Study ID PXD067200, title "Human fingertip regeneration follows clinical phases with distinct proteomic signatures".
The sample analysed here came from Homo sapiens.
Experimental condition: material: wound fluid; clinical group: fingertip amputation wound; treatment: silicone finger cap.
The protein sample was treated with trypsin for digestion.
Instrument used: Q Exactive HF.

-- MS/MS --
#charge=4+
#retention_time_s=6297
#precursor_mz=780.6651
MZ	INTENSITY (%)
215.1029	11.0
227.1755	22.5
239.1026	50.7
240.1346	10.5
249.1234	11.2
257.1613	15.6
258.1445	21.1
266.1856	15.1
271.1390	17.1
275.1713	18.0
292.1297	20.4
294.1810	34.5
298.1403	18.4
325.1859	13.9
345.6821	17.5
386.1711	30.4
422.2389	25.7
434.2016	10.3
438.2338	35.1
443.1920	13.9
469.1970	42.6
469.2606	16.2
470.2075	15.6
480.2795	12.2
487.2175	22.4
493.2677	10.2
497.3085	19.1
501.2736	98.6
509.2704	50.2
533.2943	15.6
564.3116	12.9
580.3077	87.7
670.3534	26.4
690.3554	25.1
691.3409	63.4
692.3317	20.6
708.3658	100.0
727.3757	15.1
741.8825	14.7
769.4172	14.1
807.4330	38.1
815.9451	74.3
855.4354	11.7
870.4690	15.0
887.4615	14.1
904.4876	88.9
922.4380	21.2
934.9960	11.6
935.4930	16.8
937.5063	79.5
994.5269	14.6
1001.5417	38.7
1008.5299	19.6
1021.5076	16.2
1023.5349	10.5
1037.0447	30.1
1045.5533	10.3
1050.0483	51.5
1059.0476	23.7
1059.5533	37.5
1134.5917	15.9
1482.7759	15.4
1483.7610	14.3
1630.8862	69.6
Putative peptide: no reliable match
Neutral mass: 3118.631 Da